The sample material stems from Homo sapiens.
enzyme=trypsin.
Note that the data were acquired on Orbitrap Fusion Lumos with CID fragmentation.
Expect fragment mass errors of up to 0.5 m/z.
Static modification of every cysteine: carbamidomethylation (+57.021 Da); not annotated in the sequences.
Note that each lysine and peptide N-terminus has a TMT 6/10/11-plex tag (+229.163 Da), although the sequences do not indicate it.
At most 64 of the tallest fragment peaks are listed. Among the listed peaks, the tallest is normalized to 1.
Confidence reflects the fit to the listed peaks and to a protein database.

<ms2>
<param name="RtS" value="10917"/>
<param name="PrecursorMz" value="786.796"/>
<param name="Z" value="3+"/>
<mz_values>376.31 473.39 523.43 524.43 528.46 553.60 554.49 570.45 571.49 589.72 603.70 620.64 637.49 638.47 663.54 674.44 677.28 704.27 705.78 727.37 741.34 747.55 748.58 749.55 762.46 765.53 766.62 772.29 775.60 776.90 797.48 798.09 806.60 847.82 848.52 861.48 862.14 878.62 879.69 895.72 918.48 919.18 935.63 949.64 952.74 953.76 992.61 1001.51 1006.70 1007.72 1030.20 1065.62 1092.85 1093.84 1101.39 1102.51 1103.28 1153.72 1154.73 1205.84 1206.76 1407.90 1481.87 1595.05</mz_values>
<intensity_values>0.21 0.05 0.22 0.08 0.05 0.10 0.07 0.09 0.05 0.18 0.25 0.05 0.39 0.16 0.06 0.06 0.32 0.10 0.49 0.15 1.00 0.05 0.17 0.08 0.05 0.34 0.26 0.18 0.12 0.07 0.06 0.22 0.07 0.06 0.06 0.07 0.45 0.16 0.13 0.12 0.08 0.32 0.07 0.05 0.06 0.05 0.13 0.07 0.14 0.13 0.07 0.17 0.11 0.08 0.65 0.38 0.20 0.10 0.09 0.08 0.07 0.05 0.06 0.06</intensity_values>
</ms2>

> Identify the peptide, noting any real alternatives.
{"ALRPPTSPGVFGALQNFK": 0.99}

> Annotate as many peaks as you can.
ion	m/z
y1	376.31
y2	523.43
y3	637.49
y4	765.53
y5	878.62
y6	949.64
y7	1006.70
y8	1153.72
y11++	704.27
y13	1595.05
b3	570.45
b7	952.74
b10	1205.84
b10++	603.70
b11++	677.28
b12++	705.78
b13++	741.34
b14++	797.48
b16++	918.48
y4-NH3	748.58
b6-NH3	848.52
b7-NH3	935.63
y2 M+1	524.43
y3 M+1	638.47
y4-NH3 M+1	749.55
b7 M+1	953.76
y8 M+1	1154.73
b10 M+1	1206.76

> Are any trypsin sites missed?
No, none.